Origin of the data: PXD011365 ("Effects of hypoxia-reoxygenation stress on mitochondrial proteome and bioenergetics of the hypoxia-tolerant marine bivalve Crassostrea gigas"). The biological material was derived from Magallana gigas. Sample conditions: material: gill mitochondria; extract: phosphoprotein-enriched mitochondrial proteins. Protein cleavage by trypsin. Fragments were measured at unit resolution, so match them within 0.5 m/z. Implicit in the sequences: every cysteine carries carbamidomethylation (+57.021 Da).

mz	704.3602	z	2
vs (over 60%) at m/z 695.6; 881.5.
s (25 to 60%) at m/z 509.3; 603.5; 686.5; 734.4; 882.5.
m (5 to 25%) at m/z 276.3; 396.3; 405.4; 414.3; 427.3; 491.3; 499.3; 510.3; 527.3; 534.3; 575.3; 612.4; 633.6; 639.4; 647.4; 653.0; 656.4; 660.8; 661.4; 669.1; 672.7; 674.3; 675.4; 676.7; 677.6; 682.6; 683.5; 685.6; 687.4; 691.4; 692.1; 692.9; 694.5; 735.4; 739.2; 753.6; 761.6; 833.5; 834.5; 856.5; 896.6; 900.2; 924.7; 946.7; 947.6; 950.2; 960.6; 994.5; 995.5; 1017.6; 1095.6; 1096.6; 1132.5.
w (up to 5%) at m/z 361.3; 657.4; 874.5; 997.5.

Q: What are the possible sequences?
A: SPQTLFSIEETR - confident

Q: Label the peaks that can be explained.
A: 881.5 y7, 695.6 p-H2O++, 734.4 y6, 882.5 y7 isotope, 603.5 y10-H2O++, 509.3 b5-H2O, 674.3 b6, 534.3 y4, 994.5 y8, 647.4 y5, 527.3 b5, 1095.6 y9, 735.4 y6 isotope, 612.4 y10++, 656.4 b6-H2O, 660.8 y11++, 1096.6 y9 isotope, 995.5 y8 isotope, 856.5 b8-H2O, 675.4 b6 isotope, 276.3 y2, 405.4 y3, 396.3 b4-H2O, 414.3 b4, 1132.5 b10, 499.3 a5, 874.5 b8

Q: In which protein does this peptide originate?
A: Myosin-Id (CGI_10014541, K1QZN3), residues 707 to 718 (other genes whose proteins hold it: 2).

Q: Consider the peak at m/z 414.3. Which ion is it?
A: The ion b4 gives the peak at m/z 414.3; it corresponds to the first 4 residues (SPQT), charge 1+.

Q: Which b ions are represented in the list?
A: b4, b5, b6, b8 and b10.

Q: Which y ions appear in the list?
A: y2, y3, y4, y5, y6, y7, y8, y9, y10 and y11.